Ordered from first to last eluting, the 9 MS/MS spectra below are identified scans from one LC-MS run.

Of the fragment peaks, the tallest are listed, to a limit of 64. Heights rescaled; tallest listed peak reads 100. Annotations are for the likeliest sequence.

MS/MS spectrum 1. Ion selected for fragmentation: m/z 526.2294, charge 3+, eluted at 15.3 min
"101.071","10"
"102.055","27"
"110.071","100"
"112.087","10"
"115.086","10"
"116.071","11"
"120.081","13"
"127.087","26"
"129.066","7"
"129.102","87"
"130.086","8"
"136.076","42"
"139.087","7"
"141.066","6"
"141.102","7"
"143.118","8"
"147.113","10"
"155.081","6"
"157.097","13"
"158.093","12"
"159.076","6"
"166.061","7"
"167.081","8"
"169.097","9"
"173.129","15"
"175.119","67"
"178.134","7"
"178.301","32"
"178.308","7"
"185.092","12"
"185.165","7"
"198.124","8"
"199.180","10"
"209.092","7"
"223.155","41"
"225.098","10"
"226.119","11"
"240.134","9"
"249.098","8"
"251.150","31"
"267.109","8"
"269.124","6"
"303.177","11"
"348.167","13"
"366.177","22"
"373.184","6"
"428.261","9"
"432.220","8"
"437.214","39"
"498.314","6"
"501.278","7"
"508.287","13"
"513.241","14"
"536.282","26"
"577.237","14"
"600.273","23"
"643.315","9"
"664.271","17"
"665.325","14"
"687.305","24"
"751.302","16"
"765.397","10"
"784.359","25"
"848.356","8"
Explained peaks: 102.055 E immonium, 110.071 H immonium, 112.087 R-NH3 immonium, 158.093 y1-NH3, 175.119 y1, 223.155 a2, 251.150 b2, 348.167 b3-H2O, 366.177 b3, 373.184 y3-CH4SO, 437.214 b4, 508.287 a5, 536.282 b5, 577.237 y5-CH4SO, 664.271 y6-CH4SO, 665.325 b6, 751.302 y7-CH4SO, 848.356 y8-CH4SO
Candidate: HIDAVEPSSGM[Oxidation]M[Oxidation]DR
Assignment confidence: good

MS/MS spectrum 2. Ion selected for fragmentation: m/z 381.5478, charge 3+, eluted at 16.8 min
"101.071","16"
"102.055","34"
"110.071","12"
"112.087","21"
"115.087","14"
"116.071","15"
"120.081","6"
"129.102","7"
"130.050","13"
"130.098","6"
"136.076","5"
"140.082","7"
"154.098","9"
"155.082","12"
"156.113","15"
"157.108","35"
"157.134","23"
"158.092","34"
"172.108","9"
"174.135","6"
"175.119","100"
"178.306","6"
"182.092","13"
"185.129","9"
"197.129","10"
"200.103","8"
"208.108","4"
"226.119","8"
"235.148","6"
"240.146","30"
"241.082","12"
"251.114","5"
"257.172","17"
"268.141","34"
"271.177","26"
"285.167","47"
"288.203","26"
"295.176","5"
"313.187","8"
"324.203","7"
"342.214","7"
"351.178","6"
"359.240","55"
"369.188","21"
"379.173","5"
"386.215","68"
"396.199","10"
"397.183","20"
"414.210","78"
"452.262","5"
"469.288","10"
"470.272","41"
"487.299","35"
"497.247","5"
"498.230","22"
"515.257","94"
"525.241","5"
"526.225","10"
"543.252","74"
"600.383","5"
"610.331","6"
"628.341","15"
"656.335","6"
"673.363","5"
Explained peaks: 101.071 Q immonium, 102.055 E immonium, 112.087 R-NH3 immonium, 157.108 y1-H2O, 157.134 AL-CO internal, 158.092 y1-NH3, 172.108 QA-CO internal, 175.119 y1, 185.129 AL internal, 200.103 QA internal, 257.172 a2, 268.141 b2-NH3, 271.177 y2-NH3, 285.167 b2, 288.203 y2, 313.187 LQA internal, 342.214 y3-NH3, 359.240 y3, 386.215 a3, 396.199 b3-H2O, 397.183 b3-NH3, 414.210 b3, 469.288 y4-H2O, 470.272 y4-NH3, 487.299 y4, 515.257 a4, 525.241 b4-H2O, 526.225 b4-NH3, 543.252 b4, 600.383 y5, 628.341 a5, 656.335 b5
Candidate: RQEELQALR
Assignment confidence: firm

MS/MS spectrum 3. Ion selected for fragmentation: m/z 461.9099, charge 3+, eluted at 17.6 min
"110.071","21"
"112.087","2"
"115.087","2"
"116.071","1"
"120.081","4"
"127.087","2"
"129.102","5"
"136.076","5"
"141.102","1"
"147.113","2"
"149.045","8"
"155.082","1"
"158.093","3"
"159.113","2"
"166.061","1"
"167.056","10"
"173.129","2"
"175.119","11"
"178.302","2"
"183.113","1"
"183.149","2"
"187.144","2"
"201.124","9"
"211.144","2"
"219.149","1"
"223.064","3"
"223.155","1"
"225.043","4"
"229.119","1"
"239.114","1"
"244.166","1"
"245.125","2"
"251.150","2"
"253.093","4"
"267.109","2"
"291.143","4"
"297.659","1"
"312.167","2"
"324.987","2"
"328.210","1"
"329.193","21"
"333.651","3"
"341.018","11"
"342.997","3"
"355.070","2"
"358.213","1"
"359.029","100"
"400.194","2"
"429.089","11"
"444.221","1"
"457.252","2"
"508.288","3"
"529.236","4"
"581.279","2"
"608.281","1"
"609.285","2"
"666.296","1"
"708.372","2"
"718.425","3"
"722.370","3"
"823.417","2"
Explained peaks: 110.071 H immonium, 112.087 R-NH3 immonium, 120.081 F immonium, 158.093 y1-NH3, 175.119 y1, 239.114 a2, 245.125 y2-NH3, 267.109 b2, 333.651 b6(2+), 508.288 y4, 666.296 b6, 718.425 y6
Candidate: HEARGDPIFVSR
Assignment confidence: good

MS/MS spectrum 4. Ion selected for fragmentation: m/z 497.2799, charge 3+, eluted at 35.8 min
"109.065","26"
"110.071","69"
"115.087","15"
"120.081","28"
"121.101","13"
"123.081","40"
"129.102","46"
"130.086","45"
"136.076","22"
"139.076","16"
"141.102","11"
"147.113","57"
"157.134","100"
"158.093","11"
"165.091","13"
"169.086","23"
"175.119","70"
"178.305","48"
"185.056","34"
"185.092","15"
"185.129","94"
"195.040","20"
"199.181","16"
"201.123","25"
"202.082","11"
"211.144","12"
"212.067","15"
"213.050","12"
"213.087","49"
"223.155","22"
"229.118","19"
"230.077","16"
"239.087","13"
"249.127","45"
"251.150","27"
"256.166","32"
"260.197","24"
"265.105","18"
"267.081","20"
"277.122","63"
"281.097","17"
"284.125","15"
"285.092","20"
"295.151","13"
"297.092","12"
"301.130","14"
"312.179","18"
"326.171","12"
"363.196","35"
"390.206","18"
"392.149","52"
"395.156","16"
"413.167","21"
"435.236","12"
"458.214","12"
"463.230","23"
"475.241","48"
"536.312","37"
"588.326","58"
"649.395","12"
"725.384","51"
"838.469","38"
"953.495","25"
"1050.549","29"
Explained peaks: 110.071 H immonium, 136.076 Y immonium, 157.134 a2, 158.093 y1-NH3, 175.119 y1, 185.129 b2, 256.166 b3, 284.125 APD internal, 295.151 y2-NH3, 312.179 y2, 326.171 PDI internal, 363.196 y5(2+), 458.214 y3-NH3, 463.230 PDIH internal, 475.241 y3, 588.326 y4, 725.384 y5, 838.469 y6, 953.495 y7, 1050.549 y8
Candidate: LAALAPDIHIYHR
Assignment confidence: firm

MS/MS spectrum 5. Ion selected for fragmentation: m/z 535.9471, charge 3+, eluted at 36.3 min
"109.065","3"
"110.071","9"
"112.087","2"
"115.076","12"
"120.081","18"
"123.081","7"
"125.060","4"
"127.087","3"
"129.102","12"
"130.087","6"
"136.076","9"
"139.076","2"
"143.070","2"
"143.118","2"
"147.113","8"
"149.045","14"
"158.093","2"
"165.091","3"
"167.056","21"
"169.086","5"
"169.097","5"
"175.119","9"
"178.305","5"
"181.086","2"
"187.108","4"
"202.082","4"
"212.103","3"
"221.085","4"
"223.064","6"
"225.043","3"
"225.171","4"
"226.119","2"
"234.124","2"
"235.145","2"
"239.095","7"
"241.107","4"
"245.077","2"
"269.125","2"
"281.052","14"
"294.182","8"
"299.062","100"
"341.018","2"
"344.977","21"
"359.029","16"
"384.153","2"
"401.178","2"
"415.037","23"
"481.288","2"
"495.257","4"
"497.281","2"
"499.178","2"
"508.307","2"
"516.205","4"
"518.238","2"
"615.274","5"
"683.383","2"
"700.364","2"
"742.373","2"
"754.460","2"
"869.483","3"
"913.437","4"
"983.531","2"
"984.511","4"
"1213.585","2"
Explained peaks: 112.087 R-NH3 immonium, 120.081 F immonium, 129.102 y1-H2O, 130.087 y1-NH3, 147.113 y1, 187.108 a2, 294.182 y2, 495.257 y4, 615.274 b5
Candidate: VDDERIINGVSNFK
Assignment confidence: good

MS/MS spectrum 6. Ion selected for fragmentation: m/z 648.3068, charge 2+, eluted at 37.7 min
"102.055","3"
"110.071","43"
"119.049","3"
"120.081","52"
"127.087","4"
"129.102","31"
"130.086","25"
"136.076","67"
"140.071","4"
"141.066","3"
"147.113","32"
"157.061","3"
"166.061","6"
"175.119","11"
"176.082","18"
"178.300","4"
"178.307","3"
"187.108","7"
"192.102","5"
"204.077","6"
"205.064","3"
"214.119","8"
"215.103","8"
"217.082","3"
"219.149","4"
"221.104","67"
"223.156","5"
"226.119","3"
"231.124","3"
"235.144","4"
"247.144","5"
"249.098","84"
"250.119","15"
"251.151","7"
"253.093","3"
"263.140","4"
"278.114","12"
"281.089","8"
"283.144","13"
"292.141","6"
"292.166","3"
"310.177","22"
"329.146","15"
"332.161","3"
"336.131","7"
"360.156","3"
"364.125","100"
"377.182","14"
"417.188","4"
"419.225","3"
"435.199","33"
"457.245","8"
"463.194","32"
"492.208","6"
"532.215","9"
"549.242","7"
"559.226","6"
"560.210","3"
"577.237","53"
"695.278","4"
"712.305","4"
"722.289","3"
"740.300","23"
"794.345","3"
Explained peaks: 110.071 H immonium, 120.081 F immonium, 129.102 y1-H2O, 130.086 y1-NH3, 136.076 Y immonium, 147.113 y1, 187.108 DV-CO internal, 214.119 VN internal, 215.103 DV internal, 219.149 VF-CO internal, 221.104 a2, 235.144 YV-CO internal, 247.144 VF internal, 249.098 b2, 250.119 NY-CO internal, 253.093 HD internal, 263.140 YV internal, 278.114 NY internal, 292.166 y2-H2O, 310.177 y2, 329.146 DVN internal, 336.131 a3, 364.125 b3, 377.182 VNY internal, 435.199 a4, 457.245 y3, 463.194 b4, 492.208 DVNY internal, 549.242 a5, 559.226 b5-H2O, 560.210 b5-NH3, 577.237 b5, 712.305 a6, 722.289 b6-H2O, 740.300 b6
Candidate: [Gln->pyro-Glu]-QHDVNYVFYK
Assignment confidence: firm

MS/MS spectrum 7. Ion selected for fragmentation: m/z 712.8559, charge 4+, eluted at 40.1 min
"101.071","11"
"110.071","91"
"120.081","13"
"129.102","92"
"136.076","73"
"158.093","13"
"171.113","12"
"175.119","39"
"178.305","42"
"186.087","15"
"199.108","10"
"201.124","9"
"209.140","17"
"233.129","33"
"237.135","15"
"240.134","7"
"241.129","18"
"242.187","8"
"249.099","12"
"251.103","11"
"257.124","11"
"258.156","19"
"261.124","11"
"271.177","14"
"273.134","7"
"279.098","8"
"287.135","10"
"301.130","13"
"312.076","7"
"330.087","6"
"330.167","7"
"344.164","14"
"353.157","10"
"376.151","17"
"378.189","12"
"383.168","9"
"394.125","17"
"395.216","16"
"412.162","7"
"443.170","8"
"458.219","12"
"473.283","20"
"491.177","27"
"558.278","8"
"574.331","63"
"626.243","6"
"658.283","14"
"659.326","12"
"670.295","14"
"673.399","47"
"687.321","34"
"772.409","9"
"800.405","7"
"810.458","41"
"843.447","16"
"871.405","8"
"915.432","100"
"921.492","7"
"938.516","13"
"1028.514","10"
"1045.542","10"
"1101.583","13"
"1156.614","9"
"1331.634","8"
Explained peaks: 101.071 Q immonium, 110.071 H immonium, 136.076 Y immonium, 158.093 y1-NH3, 171.113 TP-CO internal, 175.119 y1, 186.087 GQ internal, 199.108 TP internal, 201.124 VT internal, 209.140 HV-CO internal, 233.129 PY-CO internal, 237.135 HV internal, 241.129 b2-NH3, 242.187 LK internal, 251.103 YD-CO internal, 258.156 b2, 261.124 PY internal, 271.177 y2-NH3, 273.134 HY-CO internal, 279.098 YD internal, 287.135 TGQ internal, 301.130 HY internal, 344.164 b5(2+), 376.151 PYD internal, 378.189 b3-NH3, 394.125 YDD internal, 395.216 b3, 458.219 b7(2+), 473.283 y4, 491.177 PYDD internal, 558.278 b4, 574.331 y5, 659.326 a5, 670.295 b5-NH3, 673.399 y6, 687.321 b5, 772.409 a6, 800.405 b6, 810.458 y7, 915.432 b7, 921.492 y8-NH3, 938.516 y8, 1028.514 b8, 1101.583 y9, 1156.614 b9, 1331.634 y11
Candidate: TRHYELDLKTPYDDYQHVTGQLR
Assignment confidence: firm

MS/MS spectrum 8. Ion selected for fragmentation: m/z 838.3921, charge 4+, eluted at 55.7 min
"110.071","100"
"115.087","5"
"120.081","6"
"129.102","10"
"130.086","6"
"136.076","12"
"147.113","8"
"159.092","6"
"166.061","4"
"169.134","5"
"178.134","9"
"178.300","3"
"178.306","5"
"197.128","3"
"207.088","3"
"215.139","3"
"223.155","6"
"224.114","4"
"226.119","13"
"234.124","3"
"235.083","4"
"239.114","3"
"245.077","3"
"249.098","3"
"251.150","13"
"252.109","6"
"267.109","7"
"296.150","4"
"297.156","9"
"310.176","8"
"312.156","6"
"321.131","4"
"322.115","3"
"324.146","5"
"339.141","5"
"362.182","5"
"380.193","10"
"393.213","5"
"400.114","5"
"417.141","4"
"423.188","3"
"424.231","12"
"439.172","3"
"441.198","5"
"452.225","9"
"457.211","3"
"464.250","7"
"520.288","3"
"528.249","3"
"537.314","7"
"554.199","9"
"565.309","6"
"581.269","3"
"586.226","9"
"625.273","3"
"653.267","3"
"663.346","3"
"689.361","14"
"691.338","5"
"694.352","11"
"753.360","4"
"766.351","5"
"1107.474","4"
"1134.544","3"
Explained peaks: 110.071 H immonium, 120.081 F immonium, 129.102 y1-H2O, 130.086 y1-NH3, 136.076 Y immonium, 147.113 y1, 159.092 W immonium, 169.134 PV-CO internal, 197.128 PV internal, 223.155 HL-CO internal, 224.114 NH-CO internal, 226.119 PQ internal, 239.114 HE-CO internal, 245.077 DE internal, 249.098 HE-H2O internal, 251.150 HL internal, 252.109 NH internal, 267.109 HE internal, 296.150 HW-CO internal, 297.156 b3-H2O, 310.176 y2, 312.156 PVD internal, 321.131 SNH-H2O internal, 324.146 HW internal, 339.141 SNH internal, 362.182 HLE-H2O internal, 380.193 HLE internal, 393.213 y3-CH4SO, 417.141 WDD internal, 424.231 a4, 439.172 HWD internal, 441.198 EPVD internal, 452.225 b4, 457.211 y3, 464.250 y4-CH4SO, 528.249 y4, 537.314 a5, 554.199 HWDD internal, 565.309 b5, 689.361 y6-CH4SO, 691.338 PVDELH internal, 694.352 b6, 753.360 y6, 1134.544 b10
Candidate: LSNHLEPVDELHWDDVIHEGFDPQAM[Oxidation]YK
Assignment confidence: good

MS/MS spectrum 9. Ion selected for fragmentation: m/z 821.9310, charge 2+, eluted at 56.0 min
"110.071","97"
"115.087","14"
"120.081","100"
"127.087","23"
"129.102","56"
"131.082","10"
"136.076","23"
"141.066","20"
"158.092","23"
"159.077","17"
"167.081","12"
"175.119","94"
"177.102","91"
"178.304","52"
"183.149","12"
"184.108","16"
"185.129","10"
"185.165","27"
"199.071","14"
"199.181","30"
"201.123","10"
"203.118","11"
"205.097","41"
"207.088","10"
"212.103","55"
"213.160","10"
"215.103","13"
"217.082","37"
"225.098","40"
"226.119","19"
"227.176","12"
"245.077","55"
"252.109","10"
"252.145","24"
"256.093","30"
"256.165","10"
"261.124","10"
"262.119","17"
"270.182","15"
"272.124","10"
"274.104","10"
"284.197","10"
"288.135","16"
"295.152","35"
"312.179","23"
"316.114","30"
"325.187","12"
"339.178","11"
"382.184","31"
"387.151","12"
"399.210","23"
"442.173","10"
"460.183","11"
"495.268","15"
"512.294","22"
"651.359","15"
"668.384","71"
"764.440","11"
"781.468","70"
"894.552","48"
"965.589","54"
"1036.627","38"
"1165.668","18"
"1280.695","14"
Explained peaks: 110.071 H immonium, 120.081 F immonium, 131.082 GT-CO internal, 141.066 GT-H2O internal, 158.092 y1-NH3, 159.077 GT internal, 175.119 y1, 177.102 a2, 185.129 AI internal, 185.165 VL-CO internal, 199.071 TD-H2O internal, 199.181 II-CO internal, 201.123 LS internal, 205.097 b2, 207.088 SH-H2O internal, 213.160 VL internal, 217.082 TD internal, 225.098 SH internal, 227.176 II internal, 245.077 DE internal, 256.093 GTD-H2O internal, 256.165 AAI internal, 262.119 b3, 270.182 IGV internal, 272.124 EAA internal, 274.104 GTD internal, 284.197 IIG internal, 295.152 y2-NH3, 312.179 y2, 316.114 DEA internal, 382.184 y3-NH3, 387.151 DEAA internal, 399.210 y3, 460.183 b5-H2O, 495.268 y4-NH3, 512.294 y4, 651.359 y6-NH3, 668.384 y6, 764.440 y7-NH3, 781.468 y7, 894.552 y8, 965.589 y9, 1036.627 y10, 1165.668 y11, 1280.695 y12
Candidate: GFGTDEAAIIGVLSHR
Assignment confidence: firm

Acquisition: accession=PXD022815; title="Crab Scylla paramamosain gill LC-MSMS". In terms of species, the sample is from Scylla paramamosain. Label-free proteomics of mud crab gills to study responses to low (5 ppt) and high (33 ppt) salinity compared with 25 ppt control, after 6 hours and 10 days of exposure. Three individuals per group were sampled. The digest was prepared with trypsin. Instrument: Orbitrap Fusion Lumos; fragmentation: HCD.